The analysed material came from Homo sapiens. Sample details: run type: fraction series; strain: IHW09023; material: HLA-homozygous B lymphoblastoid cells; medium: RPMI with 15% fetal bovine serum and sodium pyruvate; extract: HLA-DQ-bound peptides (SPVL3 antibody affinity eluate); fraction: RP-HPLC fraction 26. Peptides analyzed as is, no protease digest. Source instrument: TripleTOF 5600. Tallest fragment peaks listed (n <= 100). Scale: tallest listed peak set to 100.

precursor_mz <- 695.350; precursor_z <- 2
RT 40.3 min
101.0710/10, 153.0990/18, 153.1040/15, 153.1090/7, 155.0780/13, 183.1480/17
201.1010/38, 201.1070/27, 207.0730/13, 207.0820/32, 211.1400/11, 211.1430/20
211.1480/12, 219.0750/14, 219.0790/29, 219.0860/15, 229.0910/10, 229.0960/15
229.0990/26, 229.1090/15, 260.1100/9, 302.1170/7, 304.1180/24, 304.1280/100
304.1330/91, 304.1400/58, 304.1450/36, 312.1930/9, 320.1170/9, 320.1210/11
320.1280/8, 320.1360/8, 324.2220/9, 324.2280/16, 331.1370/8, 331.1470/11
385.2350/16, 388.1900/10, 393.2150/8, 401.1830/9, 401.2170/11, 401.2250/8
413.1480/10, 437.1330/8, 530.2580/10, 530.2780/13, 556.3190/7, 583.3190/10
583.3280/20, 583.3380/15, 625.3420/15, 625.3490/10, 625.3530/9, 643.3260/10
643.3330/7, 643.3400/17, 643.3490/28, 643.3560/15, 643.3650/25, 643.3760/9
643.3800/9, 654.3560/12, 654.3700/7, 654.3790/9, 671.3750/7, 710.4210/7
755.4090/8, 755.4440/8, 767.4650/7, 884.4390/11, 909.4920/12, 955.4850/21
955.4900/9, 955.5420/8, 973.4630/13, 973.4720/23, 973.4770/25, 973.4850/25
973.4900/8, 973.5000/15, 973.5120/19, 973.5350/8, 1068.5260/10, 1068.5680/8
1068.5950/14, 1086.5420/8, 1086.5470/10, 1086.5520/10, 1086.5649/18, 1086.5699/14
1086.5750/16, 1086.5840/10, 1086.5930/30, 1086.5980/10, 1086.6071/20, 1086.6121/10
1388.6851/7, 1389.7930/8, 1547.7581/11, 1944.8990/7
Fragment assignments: 304.1330 (y3); 207.0820 (y2); 219.0790 (b2); 643.3490 (b6); 973.4850 (b9); 583.3280 (internal-PLLMQ); 324.2280 (internal-PLL); 625.3420 (b6-H2O); 1086.5699 (b10); 155.0780 (b2-CH4SO); 909.4920 (b9-CH4SO); 884.4390 (b8-H2O); 331.1470 (internal-MQA); 101.0710 (imm. Q); 312.1930 (internal-TPL); 320.1280 (b3); 1068.5680 (b10-H2O); 302.1170 (b3-H2O); 654.3700 (internal-PLLMQA)
Top hit: M(ox)ATPLLMQALPMG (99%)
PTMs: oxidation on M1; Formula: C60H104N14O17S3; Bonds covered: 6 of 12; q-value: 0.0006; Source protein: HLA class II histocompatibility antigen gamma chain (CD74, P04233); Protein's organism: Homo sapiens; Observed mass: 1388.685 Da